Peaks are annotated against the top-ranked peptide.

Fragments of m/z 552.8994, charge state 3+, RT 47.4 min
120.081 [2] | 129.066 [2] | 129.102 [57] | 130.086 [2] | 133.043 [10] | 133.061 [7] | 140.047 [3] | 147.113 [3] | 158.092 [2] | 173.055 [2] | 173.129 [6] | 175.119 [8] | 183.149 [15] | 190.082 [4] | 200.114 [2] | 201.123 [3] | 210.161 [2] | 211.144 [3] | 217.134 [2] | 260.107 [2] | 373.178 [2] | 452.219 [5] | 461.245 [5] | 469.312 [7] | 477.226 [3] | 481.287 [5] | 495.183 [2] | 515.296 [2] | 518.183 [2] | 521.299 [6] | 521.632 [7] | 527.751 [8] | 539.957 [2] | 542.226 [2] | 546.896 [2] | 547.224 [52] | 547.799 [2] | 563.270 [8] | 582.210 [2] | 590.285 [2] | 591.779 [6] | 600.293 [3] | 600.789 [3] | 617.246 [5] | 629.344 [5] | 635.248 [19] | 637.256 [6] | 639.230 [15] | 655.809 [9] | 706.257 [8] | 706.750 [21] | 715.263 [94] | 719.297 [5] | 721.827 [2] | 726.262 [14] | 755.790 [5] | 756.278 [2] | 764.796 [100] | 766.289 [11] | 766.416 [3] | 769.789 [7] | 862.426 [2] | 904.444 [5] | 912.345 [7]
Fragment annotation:
  133.043 imm C(cam)
  158.092 y1-NH3
  175.119 y1
  210.161 b2-H2O
  211.144 b2-NH3
  260.107 internal VC[Carbamidomethyl]
  373.178 b5++
  495.183 y3
  518.183 internal C[Carbamidomethyl]YH[Carbamidomethyl]
  546.896 p-H2O+++
  547.224 p-NH3+++
  582.210 y4
  617.246 internal VC[Carbamidomethyl]YH[Carbamidomethyl]
  635.248 y9++
  639.230 y5
  706.257 y10-H2O++
  706.750 y10-NH3++
  715.263 y10++
  726.262 y6
  755.790 y11-H2O++
  756.278 y11-NH3++
  764.796 y11++
  912.345 y7
Likeliest peptide: KVC[Carbamidomethyl]YH[Carbamidomethyl]WSGSC[Carbamidomethyl]C[Carbamidomethyl]R (0.75)
Precursor neutral mass: 1655.676 Da

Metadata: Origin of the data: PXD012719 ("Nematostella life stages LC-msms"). Species sampled: Nematostella vectensis. Enzyme: trypsin. Acquisition details: instrument Q Exactive, fragmentation HCD.